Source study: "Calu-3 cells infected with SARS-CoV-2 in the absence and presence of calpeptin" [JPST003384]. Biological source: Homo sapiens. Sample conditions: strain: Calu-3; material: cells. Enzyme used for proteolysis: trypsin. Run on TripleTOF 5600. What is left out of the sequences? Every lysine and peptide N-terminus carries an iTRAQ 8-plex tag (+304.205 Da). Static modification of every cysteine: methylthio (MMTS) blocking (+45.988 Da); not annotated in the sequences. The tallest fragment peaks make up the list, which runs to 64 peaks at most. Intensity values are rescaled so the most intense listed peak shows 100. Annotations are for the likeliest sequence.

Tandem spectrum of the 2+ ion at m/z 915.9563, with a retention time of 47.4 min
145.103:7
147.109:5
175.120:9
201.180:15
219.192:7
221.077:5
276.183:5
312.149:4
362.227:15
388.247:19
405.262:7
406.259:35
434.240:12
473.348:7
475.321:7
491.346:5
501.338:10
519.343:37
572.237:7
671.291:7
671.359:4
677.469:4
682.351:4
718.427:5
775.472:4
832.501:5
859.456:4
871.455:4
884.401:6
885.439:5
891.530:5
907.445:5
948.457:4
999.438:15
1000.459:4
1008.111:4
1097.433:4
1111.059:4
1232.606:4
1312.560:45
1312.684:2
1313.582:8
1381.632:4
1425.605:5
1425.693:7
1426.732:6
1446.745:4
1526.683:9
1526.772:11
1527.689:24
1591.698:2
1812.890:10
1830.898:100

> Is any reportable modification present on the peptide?
None.

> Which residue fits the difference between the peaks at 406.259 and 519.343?
The step is 113.084; leucine or isoleucine (L/I) has residue mass 113.084 and matches it.

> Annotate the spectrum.
| m/z | ion |
|---|---|
| 175.120 | y(1) |
| 406.259 | b(1) |
| 491.346 | a(2) |
| 501.338 | b(2)-18 |
| 519.343 | b(2) |
| 572.237 | y(4) |
| 671.291 | y(5) |
| 884.401 | y(7) |
| 907.445 | parent-17^2+ |
| 999.438 | y(8) |
| 1097.433 | y(9)-17 |
| 1312.560 | y(11) |
| 1830.898 | parent |

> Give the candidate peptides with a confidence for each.
TIPTDDNVVCFTR (prob. 99%)

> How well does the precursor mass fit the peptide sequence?
Against the calculated m/z of 915.9552, the error is +1.2 ppm.

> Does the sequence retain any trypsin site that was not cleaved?
None were missed.